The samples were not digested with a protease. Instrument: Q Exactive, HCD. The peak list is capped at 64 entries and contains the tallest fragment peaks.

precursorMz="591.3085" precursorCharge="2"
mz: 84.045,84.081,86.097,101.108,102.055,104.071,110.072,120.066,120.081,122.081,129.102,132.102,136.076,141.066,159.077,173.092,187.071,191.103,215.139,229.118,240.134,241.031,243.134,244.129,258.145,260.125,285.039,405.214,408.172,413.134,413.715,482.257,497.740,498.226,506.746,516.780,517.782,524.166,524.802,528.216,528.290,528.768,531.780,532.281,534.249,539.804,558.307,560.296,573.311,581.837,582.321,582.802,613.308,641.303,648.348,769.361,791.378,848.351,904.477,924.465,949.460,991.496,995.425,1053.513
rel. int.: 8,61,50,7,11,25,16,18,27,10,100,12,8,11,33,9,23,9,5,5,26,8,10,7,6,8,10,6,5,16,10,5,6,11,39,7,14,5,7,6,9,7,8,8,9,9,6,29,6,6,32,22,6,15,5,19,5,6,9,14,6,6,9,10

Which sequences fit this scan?
KEFEKEISAT, probability 0.99

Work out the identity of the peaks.
84.081 (Imm-K-NH3); 86.097 (Imm-L/I); 120.081 (Imm-F); 240.134 (b2-H2O); 582.802 (parent-NH3²⁺); 120.066 (y1); 924.465 (y8); 102.055 (y1-H2O); 1053.513 (y9); 904.477 (b7); 534.249 (b4); 191.103 (y2); 173.092 (y2-H2O); 84.045 (Imm-E-H2O); 532.281 (b9²⁺ isotope); 531.780 (b9²⁺); 260.125 (y3-H2O); 101.108 (a1); 258.145 (b2); 405.214 (b3); 991.496 (b8); 791.378 (b6); 648.348 (y6)

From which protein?
Centromere-associated protein E (CENPE, Q02224), residues 2476 to 2485.

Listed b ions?
b2, b3, b4, b6, b7, b8 and b9.

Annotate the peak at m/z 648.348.
At m/z 648.348: y6, corresponding to the last 6 residues (KEISAT), charge 1+.